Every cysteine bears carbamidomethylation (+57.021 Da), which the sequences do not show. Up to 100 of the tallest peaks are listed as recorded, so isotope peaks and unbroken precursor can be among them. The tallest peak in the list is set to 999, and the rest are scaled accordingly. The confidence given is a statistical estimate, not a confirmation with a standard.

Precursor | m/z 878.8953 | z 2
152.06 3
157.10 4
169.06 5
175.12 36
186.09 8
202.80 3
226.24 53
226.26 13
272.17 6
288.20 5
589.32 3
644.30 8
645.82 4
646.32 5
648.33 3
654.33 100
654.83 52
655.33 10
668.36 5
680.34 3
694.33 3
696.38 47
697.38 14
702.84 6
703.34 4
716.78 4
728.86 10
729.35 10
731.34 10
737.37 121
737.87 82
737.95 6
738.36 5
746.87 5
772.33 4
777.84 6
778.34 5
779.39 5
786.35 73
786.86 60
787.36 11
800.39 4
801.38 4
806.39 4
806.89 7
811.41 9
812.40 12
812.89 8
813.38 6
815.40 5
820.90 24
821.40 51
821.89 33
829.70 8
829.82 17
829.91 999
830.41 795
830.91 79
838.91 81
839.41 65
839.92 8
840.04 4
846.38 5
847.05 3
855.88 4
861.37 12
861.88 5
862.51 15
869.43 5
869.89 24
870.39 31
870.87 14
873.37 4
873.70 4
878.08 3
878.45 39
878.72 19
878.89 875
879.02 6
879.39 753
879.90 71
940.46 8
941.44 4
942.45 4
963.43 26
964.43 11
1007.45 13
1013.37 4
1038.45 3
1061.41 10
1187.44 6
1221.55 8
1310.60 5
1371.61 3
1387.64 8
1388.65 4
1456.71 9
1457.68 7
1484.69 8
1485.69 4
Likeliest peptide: GQPS(+79.97)PNREDFNFLR (90%)
Precursor error: +1.7 ppm; Share of listed intensity explained: 86%; Residues whose order the peaks leave open: G1-Q2, P3-S4, P5-R7, F10-F12
Fragment annotation:
y_1 175.12
y_2 288.20
y_5 696.38
y_6 811.41
y_7 940.46
y_10 2+ 654.33
y_12 2+ 786.35
b_2 186.09
b_9 1061.41
y_10-NH3 2+ 645.82
y_12-H3PO4 2+ 737.37
y_12-NH3 2+ 777.84
b_2-NH3 169.06
b_9-H3PO4 963.43
b_12-H3PO4 1371.61
b_13-H3PO4 1484.69
p-H3PO4 2+ 829.91
p-H2O 2+ 869.89
p-NH3 2+ 870.39
p 2+ 878.89
y_10-NH3 2+ 13C 646.32
y_10 2+ 13C 654.83
y_10 2+ 13C2 655.33
y_5 13C 697.38
y_12-H3PO4 2+ 13C 737.87
y_12-H3PO4 2+ 13C2 738.36
y_12-NH3 2+ 13C 778.34
y_12 2+ 13C 786.86
y_12 2+ 13C2 787.36
p-H3PO4 2+ 13C 830.41
p-H3PO4 2+ 13C2 830.91
p 2+ 13C 879.39
p 2+ 13C2 879.90
b_9-H3PO4 13C 964.43
b_13-H3PO4 13C 1485.69

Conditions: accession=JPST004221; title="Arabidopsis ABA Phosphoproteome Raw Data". The sample was prepared from Arabidopsis thaliana. The sample: strain: Col-0; genotype: wild type; material: root; treatment: abscisic acid (ABA); dose: 50 µM; time: 0 min; extract: phosphopeptide enrichment (HAMMOC). Enzyme used for proteolysis: trypsin. The fragmentation method was HCD, and the measurements were made on Q Exactive.